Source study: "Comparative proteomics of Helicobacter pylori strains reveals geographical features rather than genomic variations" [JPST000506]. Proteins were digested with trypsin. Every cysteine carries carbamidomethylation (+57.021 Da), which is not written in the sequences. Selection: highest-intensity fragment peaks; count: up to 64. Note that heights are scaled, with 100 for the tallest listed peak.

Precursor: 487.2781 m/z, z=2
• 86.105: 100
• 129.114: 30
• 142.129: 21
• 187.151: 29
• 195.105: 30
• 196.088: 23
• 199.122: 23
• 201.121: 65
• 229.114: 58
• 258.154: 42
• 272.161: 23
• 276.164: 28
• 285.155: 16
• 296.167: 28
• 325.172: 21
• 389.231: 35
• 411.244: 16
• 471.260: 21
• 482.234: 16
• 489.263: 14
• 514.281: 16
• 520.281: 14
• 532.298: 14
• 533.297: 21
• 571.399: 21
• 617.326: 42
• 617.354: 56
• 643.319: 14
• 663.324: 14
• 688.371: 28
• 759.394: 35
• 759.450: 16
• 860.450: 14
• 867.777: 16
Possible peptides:
1. ITAAPMIEK, probability 0.90
Molecular formula: C43H76N10O13S | Theoretical neutral mass: 972.5314 Da | Backbone bonds with an ion: 6 of 8 | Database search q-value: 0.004 | Residues the ladder does not order: I7-K9
Annotation: 389.231 is y3, 520.281 is y4, 617.326 is y5, 688.371 is y6, 759.394 is y7, 860.450 is y8